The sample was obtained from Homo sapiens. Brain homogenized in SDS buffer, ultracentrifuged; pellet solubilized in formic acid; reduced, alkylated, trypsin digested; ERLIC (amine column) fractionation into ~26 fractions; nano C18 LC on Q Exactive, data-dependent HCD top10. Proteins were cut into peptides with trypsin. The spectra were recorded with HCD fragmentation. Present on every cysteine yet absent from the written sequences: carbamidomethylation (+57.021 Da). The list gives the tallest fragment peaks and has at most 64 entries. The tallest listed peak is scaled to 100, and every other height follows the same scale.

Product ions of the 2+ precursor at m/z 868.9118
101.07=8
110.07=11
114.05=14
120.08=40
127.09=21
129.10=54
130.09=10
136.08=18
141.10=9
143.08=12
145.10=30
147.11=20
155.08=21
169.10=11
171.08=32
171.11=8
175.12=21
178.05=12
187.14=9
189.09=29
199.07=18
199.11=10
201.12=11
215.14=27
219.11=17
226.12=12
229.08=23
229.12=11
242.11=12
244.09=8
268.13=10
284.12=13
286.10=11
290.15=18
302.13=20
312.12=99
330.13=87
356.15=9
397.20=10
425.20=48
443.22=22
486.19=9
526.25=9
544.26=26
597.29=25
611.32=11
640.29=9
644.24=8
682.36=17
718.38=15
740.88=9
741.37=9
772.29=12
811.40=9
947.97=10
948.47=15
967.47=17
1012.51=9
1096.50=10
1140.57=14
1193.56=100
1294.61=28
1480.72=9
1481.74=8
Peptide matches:
- (+42.01)-ADTLTPEECQQFKK - very high
Calculated monoisotopic mass: 1735.8087 Da
Intensity explained: 58%
Cleavages seen: 8 of 13
Protein match: Septin-7 (SEPTIN7, Q16181)
Position in protein: 196-209
Species: Homo sapiens
Marked peaks: 101.07 [immonium Q]; 114.05 [b1]; 120.08 [immonium F]; 129.10 [y1-H2O]; 130.09 [y1-NH3]; 147.11 [y1]; 171.11 [internal TP-CO]; 187.14 [internal TL-CO]; 199.11 [internal TP]; 215.14 [internal TL]; 229.08 [b2]; 302.13 [a3]; 312.12 [b3-H2O]; 330.13 [b3]; 356.15 [internal PEE]; 425.20 [b4-H2O]; 443.22 [b4]; 526.25 [b5-H2O]; 544.26 [b5]; 597.29 [y9²⁺]; 644.24 [internal PEECQ]; 772.29 [internal PEECQQ]; 967.47 [y7]; 1096.50 [y8]; 1193.56 [y9]; 1294.61 [y10]